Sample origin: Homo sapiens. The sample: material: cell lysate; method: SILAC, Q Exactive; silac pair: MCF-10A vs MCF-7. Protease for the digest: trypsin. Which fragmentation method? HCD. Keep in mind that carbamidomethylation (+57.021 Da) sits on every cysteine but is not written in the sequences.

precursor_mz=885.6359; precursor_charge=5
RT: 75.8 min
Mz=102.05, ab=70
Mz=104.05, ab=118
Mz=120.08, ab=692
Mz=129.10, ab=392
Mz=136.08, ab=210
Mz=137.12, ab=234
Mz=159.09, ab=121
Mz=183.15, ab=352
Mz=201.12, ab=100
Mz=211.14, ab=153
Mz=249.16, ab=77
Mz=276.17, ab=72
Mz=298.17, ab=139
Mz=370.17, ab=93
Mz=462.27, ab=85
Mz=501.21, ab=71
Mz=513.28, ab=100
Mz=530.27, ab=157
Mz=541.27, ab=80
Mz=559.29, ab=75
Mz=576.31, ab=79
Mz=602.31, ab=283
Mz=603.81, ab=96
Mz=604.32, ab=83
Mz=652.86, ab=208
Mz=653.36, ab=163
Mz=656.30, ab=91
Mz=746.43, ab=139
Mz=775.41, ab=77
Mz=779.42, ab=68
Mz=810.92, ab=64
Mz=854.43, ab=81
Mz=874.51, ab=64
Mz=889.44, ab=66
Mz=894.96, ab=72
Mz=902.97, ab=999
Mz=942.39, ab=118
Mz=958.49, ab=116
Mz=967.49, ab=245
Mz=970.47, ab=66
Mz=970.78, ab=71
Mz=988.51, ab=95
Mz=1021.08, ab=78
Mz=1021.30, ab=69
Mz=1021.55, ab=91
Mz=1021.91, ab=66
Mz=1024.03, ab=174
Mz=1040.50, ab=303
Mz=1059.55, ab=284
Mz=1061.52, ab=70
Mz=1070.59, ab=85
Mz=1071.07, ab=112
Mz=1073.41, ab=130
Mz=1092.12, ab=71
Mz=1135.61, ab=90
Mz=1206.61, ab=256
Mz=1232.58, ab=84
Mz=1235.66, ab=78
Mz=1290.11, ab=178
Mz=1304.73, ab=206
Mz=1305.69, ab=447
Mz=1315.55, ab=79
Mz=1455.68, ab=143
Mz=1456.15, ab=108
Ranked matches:
* KIGYNPDTVAFVPISGWN(deam)GDNMLEPSANMPWFKGWKVTR 95%
* KIGYNPDTVAFVPISGWNGDN(deam)MLEPSANMPWFKGWKVTR 5%
Theoretical neutral mass: 4423.1558 Da
Precursor error: -2.9 ppm
Explained intensity: 73%
Bonds covered: 19 of 38
Precursor neutral mass: 4423.143 Da
Peaks accounted for, assuming the first: 102.05 is imm(E), 104.05 is imm(M), 120.08 is imm(F), 136.08 is imm(Y), 159.09 is imm(W), 183.15 is int(PI-28), 201.12 is int(TV), 211.14 is int(PI), 276.17 is y2, 298.17 is int(PIS), 370.17 is int(PSAN), 462.27 is b4, 501.21 is int(PSANM), 530.27 is b10^2, 541.27 is int(PISGW), 559.29 is b5-17, 576.31 is b5, 602.31 is y15^3, 603.81 is b11^2, 652.86 is y10^2, 656.30 is int(PISGWN(deam)), 746.43 is y6, 775.41 is y12^2, 810.92 is y13^2, 854.43 is y14^2, 889.44 is b8, 902.97 is y15^2, 958.49 is y16-18^2, 967.49 is y16^2, 970.47 is y25^3, 988.51 is b9, 1024.03 is y17^2, 1040.50 is y27^3, 1059.55 is b10, 1206.61 is b11, 1232.58 is y21^2, 1290.11 is y22^2, 1304.73 is y10, 1305.69 is b12